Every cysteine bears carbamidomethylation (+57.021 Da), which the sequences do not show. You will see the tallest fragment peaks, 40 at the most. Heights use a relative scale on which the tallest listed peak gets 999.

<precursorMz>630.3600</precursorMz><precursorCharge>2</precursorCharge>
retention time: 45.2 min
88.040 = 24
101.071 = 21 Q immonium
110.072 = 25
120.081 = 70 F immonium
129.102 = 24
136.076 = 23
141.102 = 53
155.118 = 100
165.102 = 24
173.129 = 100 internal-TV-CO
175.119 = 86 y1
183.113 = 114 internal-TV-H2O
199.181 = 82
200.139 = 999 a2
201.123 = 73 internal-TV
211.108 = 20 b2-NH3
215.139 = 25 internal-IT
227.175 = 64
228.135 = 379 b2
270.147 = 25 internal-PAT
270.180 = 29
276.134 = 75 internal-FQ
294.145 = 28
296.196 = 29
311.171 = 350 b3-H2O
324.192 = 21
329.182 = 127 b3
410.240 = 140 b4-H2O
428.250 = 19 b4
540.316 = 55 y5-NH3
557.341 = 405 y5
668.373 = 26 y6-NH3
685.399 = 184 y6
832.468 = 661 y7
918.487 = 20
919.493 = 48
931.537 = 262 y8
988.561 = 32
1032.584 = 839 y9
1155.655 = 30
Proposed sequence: NITVFQPATLR (prob. 0.99)
Modifications: none | Molecular formula: C57H94N16O16 | Intensity explained: 88% | Cleavages seen: 6 of 10 | Protein match: Methionyl-tRNA formyltransferase (fmt, Q7MYI1) | Taxon: Photorhabdus laumondii | Neutral mass: 1258.705 Da

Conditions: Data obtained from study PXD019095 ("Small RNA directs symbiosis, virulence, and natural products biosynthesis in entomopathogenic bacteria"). Derived from Photorhabdus laumondii. The study examines how the Hfq-dependent small RNA ArcZ controls specialized metabolite production in entomopathogenic bacteria by base-pairing with the mRNA of the repressor HexA. Label-free proteomics of bacterial cell pellets was used alongside transcriptomics to describe the regulon. Proteins were subjected to digestion with trypsin. Data acquired on Q Exactive.